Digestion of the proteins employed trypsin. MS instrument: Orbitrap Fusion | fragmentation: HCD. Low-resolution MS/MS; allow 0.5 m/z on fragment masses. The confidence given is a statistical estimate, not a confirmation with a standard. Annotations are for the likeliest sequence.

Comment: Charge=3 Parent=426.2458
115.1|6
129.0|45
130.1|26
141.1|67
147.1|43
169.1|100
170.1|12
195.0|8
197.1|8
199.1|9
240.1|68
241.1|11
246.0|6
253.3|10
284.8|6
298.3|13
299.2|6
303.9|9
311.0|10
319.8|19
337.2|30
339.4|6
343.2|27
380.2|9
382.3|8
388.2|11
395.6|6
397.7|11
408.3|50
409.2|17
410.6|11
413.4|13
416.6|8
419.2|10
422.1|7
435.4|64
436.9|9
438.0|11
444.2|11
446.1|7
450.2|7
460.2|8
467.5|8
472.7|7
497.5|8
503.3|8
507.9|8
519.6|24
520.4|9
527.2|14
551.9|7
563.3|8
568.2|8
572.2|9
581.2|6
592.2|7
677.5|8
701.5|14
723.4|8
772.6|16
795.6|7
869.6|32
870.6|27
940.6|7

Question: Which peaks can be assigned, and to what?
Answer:
m/z 129.0: y1-18
m/z 141.1: a2
m/z 147.1: y1
m/z 169.1: b2
m/z 240.1: b3
m/z 253.3: b6^2
m/z 337.2: b4
m/z 343.2: y3
m/z 380.2: a5
m/z 408.3: b5
m/z 409.2: b5 13C
m/z 435.4: y8^2
m/z 444.2: y4
m/z 519.6: y10^2
m/z 701.5: y6
m/z 772.6: y7
m/z 869.6: y8
m/z 940.6: y9

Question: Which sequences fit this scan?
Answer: PAAPAPAEKTPVK, 0.99

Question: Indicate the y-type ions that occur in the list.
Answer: y1, y3, y4, y6, y7, y8, y9 and y10.

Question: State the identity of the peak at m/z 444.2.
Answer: The ion at m/z 444.2 is y4, corresponding to the last 4 residues (TPVK), charge 1+.